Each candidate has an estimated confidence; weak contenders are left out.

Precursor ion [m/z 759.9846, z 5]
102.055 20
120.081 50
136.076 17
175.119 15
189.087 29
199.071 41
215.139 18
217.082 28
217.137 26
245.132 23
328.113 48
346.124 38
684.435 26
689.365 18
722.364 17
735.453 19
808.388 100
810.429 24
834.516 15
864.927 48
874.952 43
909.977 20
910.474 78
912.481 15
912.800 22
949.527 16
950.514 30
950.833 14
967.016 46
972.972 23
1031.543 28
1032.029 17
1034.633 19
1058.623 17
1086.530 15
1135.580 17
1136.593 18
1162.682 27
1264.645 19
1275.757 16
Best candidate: no peptide assigned

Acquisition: The sample was sourced from Mus musculus. Experimental condition: genotype: wild type; material: intestine; extract: integral membrane fraction (carbonate-extracted); time: adult. Cleavage enzyme: trypsin.